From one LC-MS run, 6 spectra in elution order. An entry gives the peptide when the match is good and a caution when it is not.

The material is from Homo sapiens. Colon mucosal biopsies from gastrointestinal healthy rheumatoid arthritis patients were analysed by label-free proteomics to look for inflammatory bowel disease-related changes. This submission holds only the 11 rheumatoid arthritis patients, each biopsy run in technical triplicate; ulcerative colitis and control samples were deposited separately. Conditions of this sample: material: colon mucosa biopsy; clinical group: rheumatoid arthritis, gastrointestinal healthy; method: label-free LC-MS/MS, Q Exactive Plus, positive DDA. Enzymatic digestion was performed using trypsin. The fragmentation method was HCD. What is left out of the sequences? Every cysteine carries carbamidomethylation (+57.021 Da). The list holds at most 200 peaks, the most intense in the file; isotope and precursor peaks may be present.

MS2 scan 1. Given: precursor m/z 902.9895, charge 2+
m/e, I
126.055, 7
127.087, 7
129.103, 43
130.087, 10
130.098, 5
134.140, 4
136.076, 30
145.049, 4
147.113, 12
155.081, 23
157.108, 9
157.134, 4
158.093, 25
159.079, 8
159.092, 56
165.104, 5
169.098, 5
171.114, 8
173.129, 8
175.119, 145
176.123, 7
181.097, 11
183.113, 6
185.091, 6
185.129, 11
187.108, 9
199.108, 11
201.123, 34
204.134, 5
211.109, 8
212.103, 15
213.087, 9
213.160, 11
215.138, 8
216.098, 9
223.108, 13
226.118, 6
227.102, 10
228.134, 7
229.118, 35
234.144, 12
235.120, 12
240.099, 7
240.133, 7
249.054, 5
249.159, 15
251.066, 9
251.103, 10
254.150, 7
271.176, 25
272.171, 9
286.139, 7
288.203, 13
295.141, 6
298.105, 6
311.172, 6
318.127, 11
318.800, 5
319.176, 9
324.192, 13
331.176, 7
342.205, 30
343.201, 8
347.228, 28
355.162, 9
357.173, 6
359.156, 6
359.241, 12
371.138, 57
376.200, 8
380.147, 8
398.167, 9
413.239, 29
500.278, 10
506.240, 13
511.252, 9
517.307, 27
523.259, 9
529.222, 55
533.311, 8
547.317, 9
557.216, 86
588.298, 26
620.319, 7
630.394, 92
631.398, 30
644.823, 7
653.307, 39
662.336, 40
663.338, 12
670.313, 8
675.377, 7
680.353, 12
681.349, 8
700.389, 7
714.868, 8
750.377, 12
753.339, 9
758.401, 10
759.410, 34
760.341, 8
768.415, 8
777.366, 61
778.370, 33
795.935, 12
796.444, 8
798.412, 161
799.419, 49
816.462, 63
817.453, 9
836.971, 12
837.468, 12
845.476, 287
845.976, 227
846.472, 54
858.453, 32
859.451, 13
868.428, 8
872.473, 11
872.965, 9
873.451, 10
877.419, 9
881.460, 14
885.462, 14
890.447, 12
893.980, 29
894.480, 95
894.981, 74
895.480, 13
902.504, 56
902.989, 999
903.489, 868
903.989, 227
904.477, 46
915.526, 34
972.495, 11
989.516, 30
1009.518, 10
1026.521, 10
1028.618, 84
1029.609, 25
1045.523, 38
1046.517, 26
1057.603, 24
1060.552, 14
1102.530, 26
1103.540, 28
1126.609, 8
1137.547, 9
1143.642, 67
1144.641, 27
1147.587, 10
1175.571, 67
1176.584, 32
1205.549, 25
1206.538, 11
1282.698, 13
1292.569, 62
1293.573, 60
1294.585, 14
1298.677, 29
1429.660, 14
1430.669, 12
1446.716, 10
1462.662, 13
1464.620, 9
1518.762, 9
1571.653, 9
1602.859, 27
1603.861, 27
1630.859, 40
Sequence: DVGPHRDLVGELGTALR, probability 99%
Calculated mass: 1803.9591 Da
Error: +2.9 ppm
Explained peaks: 902.989 precursor 2+, 903.489 precursor 2+ isotope, 845.476 y16 2+, 845.976 y16 2+ isotope, 903.989 precursor 2+ 2nd isotope, 175.119 y1, 894.480 precursor-NH3 2+, 630.394 y6, 1028.618 y10, 894.981 precursor-NH3 2+ isotope, 1143.642 y11, 1175.571 b11, 816.462 y8, 777.366 b7, 846.472 y16 2+ 2nd isotope, 662.336 b6, 1630.859 b16, 229.118 internal DL, 201.123 internal DL-CO, 915.526 y9, 778.370 b7 isotope, 1176.584 b11 isotope, 989.516 b9, 631.398 y6 isotope, 893.980 precursor-H2O 2+, 1602.859 a16, 517.307 y5, 1603.861 a16 isotope, 1144.641 y11 isotope, 588.298 b11 2+, 158.093 y1-NH3, 271.176 y2-NH3, 155.081 internal GP, 288.203 y2, 1282.698 y12-NH3, 895.480 precursor-NH3 2+ 2nd isotope, 506.240 b5, 836.971 y16-NH3 2+, 750.377 b15-H2O 2+, 890.447 b8, 235.120 internal PH, 795.935 y15 2+, 359.241 y3, 837.468 y16-NH3 2+ isotope, 663.338 b6 isotope, 972.495 b9-NH3, 185.129 internal AL, 213.160 internal LV, 1446.716 b14, 500.278 y5-NH3, 1147.587 a11, 157.108 y1-H2O, 187.108 a2, 171.114 internal LG, 714.868 b14-H2O 2+, 760.341 b7-NH3, 343.201 internal LGTA, 1126.609 y11-NH3, 127.087 internal GP-CO, 254.150 internal VGP, 286.139 internal VGE, 176.123 y1 isotope, 157.134 internal AL-CO

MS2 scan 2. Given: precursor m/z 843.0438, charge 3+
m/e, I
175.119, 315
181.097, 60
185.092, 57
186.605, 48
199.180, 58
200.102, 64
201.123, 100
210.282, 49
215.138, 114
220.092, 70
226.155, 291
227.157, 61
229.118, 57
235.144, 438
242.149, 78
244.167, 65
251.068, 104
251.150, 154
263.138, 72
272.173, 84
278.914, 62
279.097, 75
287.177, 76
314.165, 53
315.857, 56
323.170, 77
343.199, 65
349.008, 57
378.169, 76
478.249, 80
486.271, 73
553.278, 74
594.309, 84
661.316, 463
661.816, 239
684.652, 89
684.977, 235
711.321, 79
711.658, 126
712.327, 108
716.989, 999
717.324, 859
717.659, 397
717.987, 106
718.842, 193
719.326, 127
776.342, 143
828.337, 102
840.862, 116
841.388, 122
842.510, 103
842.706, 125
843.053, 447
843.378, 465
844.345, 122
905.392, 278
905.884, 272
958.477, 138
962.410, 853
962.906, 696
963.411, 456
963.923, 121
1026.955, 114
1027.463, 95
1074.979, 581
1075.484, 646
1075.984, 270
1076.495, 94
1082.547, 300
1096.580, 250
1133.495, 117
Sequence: VYDPKNEEDDMVEMEEERLR via the M+1 peak, probability 90%
Calculated mass: 2525.1050 Da
Explained peaks: 716.989 y17 3+, 717.324 y17 3+ isotope, 962.410 y15 2+, 962.906 y15 2+ isotope, 1075.484 y17 2+ isotope, 1074.979 y17 2+, 661.316 y10 2+, 963.411 y15 2+ 2nd isotope, 235.144 a2, 717.659 y17 3+ 2nd isotope, 175.119 y1, 226.155 internal PK, 905.392 y14 2+, 1075.984 y17 2+ 2nd isotope, 661.816 y10 2+ isotope, 776.342 y12 2+, 842.706 precursor 3+, 840.862 y13 2+, 717.987 y17 3+ 3rd isotope, 201.123 internal VE-CO, 1076.495 y17 2+ 3rd isotope, 378.169 b3, 287.177 y4 2+, 279.097 internal YD, 263.138 b2, 227.157 internal PK isotope, 229.118 internal VE

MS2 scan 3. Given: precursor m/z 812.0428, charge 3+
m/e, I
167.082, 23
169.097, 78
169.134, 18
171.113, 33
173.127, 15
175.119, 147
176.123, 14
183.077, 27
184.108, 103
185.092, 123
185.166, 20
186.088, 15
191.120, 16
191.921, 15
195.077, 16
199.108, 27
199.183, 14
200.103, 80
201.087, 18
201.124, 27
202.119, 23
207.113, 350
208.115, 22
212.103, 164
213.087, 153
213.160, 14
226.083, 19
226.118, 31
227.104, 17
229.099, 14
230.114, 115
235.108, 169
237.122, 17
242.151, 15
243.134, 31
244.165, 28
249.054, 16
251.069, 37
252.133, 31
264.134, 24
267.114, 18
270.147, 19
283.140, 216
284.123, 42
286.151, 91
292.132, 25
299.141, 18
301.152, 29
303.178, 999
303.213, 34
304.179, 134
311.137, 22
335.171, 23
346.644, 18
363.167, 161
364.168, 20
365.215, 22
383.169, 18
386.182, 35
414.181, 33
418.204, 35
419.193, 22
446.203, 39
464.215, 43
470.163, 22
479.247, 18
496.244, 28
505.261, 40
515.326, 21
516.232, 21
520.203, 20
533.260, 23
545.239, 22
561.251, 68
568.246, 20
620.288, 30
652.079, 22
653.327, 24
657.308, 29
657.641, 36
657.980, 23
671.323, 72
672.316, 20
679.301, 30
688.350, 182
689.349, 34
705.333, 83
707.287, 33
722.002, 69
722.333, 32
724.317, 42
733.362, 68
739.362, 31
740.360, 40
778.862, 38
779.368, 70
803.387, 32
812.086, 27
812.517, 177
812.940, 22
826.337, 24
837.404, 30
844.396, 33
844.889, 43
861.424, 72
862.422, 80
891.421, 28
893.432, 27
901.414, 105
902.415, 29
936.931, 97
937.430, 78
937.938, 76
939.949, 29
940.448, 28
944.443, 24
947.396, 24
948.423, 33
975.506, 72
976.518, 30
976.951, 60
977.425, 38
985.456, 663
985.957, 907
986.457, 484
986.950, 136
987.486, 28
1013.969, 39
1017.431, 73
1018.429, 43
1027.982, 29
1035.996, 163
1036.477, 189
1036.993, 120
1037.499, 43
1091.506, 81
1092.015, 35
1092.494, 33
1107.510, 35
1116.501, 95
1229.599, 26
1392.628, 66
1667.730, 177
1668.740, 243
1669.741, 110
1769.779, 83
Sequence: YAQTPANMFYIVACDNRDQR via the M+1 peak, probability 90%
Calculated mass: 2432.1001 Da
Explained peaks: 303.178 y2, 985.957 y16 2+ isotope, 985.456 y16 2+, 986.457 y16 2+ 2nd isotope, 207.113 a2, 283.140 internal PAN, 688.350 y5, 235.108 b2, 212.103 internal QT-H2O, 1035.996 y17 2+, 363.167 b3, 175.119 y1, 986.950 y16 2+ 3rd isotope, 304.179 y2 isotope, 230.114 internal QT, 901.414 y14 2+, 936.931 y15 2+, 1116.501 y9-NH3, 286.151 y2-NH3, 705.333 y11 2+, 1091.506 y18-NH3 2+, 200.103 internal AQ, 937.430 y15 2+ isotope, 169.097 internal PA, 937.938 y15 2+ 2nd isotope, 1017.431 y8-NH3, 671.323 y5-NH3, 779.368 y12 2+ isotope, 561.251 internal PANMF, 1392.628 y11-NH3, 976.951 y16-NH3 2+, 1018.429 y8-NH3 isotope, 464.215 b4, 724.317 internal PANMFY, 446.203 b4-H2O, 778.862 y12 2+, 386.182 internal DNR, 418.204 y3, 1092.015 y18-NH3 2+ isotope, 689.349 y5 isotope, 414.181 internal PANM, 171.113 internal VA, 844.396 y13 2+, 803.387 y6, 252.133 internal TPA-H2O, 301.152 internal AQT, 199.108 internal TP, 335.171 a3, 202.119 internal QT-CO, 311.137 internal FY, 208.115 a2 isotope, 185.166 internal IV-CO, 364.168 b3 isotope, 270.147 internal TPA, 186.088 internal AN, 213.160 internal IV, 176.123 y1 isotope

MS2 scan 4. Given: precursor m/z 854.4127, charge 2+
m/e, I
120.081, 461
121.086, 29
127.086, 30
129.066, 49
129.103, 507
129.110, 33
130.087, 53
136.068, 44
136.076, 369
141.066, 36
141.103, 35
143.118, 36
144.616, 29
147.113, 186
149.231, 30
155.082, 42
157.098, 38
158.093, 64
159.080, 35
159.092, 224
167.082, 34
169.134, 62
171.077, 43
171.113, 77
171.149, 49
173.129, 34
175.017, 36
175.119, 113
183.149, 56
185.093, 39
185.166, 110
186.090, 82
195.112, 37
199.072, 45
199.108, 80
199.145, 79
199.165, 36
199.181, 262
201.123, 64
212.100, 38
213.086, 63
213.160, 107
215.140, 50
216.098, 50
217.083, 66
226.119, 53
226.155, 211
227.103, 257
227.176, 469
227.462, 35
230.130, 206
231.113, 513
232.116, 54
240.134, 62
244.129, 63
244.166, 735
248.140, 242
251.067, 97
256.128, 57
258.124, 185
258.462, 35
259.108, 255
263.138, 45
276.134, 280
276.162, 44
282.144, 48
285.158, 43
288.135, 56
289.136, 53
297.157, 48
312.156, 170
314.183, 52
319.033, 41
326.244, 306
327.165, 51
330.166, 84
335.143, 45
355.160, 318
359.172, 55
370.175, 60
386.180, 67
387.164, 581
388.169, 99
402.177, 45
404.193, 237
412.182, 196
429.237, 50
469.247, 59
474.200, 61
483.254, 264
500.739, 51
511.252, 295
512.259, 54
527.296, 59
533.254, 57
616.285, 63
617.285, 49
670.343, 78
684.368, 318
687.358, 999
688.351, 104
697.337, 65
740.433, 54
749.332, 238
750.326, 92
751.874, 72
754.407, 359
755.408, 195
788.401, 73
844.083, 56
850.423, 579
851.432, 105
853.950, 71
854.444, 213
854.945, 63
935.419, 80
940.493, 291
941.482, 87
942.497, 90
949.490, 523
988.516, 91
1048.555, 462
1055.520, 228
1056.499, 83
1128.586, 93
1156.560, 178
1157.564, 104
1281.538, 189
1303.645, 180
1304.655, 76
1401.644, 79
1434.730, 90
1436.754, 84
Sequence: QFQFTDWPEQGVPK via the M+1 peak, probability 90%
Calculated mass: 1705.8100 Da
Explained peaks: 244.166 y2, 387.164 b3-NH3, 129.103 y1-H2O, 120.081 F immonium, 754.407 y7, 355.160 internal PEQ, 511.252 internal PEQGV, 940.493 y8, 276.134 b2, 259.108 b2-NH3, 248.140 a2, 749.332 b6-H2O, 404.193 b3, 1055.520 y9, 159.092 W immonium, 226.155 y2-H2O, 412.182 internal PEQG, 755.408 y7 isotope, 147.113 y1, 258.124 b2-H2O, 1303.645 y11, 1156.560 y10, 1157.564 y10 isotope, 388.169 b3-NH3 isotope, 935.419 b7-H2O, 1304.655 y11 isotope, 386.180 b3-H2O, 533.254 b4-H2O, 512.259 internal PEQGV isotope, 130.087 y1-NH3, 285.158 internal QGV, 121.086 F immonium isotope

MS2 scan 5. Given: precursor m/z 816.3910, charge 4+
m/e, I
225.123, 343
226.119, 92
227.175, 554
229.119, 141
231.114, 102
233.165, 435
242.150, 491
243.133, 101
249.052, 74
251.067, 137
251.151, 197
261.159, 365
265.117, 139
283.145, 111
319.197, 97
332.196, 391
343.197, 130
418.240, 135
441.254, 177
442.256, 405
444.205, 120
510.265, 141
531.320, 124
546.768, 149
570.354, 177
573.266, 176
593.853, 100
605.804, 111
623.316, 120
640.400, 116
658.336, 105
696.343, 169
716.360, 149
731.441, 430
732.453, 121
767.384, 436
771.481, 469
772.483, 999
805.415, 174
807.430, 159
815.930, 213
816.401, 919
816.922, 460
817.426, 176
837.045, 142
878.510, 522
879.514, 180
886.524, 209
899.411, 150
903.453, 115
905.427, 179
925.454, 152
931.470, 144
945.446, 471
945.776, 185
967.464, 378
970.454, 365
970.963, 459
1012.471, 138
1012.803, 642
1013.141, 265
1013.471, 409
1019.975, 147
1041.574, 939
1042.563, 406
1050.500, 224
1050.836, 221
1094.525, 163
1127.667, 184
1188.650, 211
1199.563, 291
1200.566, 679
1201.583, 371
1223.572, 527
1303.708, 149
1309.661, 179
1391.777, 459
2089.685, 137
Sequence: ILSDMRSQYEVMAEQNRKDAEAWFTSR via the M+1 peak, probability 80%
Explained peaks: 1012.803 y25 3+ isotope, 227.175 b2, 1223.572 b10, 970.963 y16 2+ isotope, 767.384 y6, 1013.471 y25 3+ 3rd isotope, 967.464 y8, 970.454 y16 2+, 1013.141 y25 3+ 2nd isotope, 696.343 y5, 1094.525 b9, 1019.975 y17 2+, 931.470 b8, 510.265 y4, 1012.471 y25 3+, 605.804 y10 2+

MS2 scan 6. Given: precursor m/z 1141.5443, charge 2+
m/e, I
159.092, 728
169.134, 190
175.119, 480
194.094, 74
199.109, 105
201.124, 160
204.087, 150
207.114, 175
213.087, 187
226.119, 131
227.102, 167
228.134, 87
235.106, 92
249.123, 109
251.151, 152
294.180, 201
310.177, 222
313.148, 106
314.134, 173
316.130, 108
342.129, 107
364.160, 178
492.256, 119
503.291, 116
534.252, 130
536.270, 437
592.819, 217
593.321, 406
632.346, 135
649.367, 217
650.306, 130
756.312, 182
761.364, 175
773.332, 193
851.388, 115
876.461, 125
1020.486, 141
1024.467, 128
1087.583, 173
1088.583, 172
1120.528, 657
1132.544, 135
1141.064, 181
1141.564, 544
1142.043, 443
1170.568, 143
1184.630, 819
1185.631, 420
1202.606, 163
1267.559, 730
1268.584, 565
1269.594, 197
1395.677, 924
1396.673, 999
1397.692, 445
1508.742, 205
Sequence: SFFGGNYIKFTEEEEQLSR via the M+1 peak, probability 90%
Calculated mass: 2280.0699 Da
Explained peaks: 1396.673 y11 isotope, 1395.677 y11, 1267.559 y10, 1120.528 y9, 175.119 y1, 1508.742 y12, 773.332 b7, 756.312 b7-NH3, 364.160 b3-H2O, 207.114 a2, 761.364 y6, 1132.544 precursor-NH3 2+, 632.346 y5, 503.291 y4, 235.106 b2